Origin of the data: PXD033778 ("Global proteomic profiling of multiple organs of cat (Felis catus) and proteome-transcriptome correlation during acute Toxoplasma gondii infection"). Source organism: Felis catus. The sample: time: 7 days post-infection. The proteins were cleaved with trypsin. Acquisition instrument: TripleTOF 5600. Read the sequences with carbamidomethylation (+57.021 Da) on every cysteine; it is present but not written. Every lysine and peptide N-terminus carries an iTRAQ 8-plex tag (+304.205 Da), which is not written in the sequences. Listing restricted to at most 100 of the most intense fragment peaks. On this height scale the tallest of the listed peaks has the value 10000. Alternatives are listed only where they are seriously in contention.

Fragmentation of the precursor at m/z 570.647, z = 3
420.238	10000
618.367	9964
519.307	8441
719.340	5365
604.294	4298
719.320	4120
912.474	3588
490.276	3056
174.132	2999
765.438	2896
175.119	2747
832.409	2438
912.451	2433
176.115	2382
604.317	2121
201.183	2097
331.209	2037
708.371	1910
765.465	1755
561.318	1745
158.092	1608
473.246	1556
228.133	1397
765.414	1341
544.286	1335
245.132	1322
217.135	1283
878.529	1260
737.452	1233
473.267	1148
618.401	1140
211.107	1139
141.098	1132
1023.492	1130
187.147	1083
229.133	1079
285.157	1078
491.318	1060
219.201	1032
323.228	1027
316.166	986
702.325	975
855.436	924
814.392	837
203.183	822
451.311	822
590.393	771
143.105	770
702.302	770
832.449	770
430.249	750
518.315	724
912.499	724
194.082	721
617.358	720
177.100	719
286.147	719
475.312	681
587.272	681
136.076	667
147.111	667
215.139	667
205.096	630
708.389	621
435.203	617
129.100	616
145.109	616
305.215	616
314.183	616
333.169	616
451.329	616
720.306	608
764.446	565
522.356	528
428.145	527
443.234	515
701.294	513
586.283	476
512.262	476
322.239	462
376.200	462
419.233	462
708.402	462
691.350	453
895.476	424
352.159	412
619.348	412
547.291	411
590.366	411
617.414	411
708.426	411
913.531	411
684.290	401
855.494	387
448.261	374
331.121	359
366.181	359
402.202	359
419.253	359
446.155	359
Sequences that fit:
  DVVFLIDGSEGVR [99%]
Modifications: only the fixed ones | Chemical formula: C69[13C]7H124N19[15N]O24 | Calculated mass: 1708.9303 Da | Backbone bonds with an ion: 10 of 12 | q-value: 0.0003 | Order taken from the database: S9-E10, G11-V12
Fragment annotation:
420.238 b1
618.367 b3
519.307 b2
719.340 y7
604.294 y6
765.438 b4
175.119 y1
832.409 y8
331.209 y3
158.092 y1-NH3
473.246 y9++
878.529 b5
737.452 a4
491.318 a2
814.392 y8-H2O
590.393 a3
702.302 y7-NH3
587.272 y6-NH3
305.215 cleaved tag
314.183 y3-NH3
586.283 y6-H2O
547.291 y5